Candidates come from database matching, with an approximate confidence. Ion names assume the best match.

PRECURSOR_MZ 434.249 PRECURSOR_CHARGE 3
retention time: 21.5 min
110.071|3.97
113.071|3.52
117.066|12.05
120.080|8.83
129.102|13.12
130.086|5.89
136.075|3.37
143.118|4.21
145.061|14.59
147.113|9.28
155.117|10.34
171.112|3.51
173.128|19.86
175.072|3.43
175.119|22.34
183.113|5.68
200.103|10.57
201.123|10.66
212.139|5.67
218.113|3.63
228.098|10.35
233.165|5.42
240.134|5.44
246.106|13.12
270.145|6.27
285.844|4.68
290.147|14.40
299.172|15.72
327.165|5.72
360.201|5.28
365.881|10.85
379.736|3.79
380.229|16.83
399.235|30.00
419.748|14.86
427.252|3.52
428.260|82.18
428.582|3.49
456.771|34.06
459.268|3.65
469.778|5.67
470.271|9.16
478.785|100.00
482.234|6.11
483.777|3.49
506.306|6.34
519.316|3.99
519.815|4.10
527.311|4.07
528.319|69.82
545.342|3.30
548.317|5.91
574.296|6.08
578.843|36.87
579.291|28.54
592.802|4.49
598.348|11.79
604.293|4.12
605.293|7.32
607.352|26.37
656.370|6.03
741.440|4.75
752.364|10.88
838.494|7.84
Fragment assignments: a2 (117.07), internal-GL-28 (143.12), b2 (145.06), internal-GL (171.11), internal-TV-28 (173.13), y1 (175.12), internal-TV-18 (183.11), internal-TV (201.12), a3 (218.11), b3-18 (228.10), b3 (246.11), b4-18 (327.17), y7^2+ (379.74), y8-17^2+ (419.75), y8^2+ (428.26), y9-18^2+ (469.78), y9-17^2+ (470.27), y9^2+ (478.79), y10-18^2+ (519.32), y10-18^2+ isotope (519.82), y10^2+ (528.32), y5 (545.34), y11^2+ (578.84), y12-18^2+ (598.35), y12^2+ (607.35), y7-17 (741.44), y8-17 (838.49)
First choice: SGTVTPGRSGLIR, very high
Intensity explained: 61% | Backbone bonds with an ion: 8 of 12 | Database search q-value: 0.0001 | Precursor neutral mass: 1299.725 Da | Stretches of unproven order: G7-R8, S9-I12

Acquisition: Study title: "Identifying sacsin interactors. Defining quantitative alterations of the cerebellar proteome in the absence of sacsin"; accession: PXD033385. Organisms in this study: Homo sapiens and Mus musculus. The sample: strain: C57BL/6; material: cerebellum; genotype: wild type; extract: whole tissue lysate (8 M urea); method: Orbitrap Exploris 480. Digest: trypsin. Frag. method: HCD.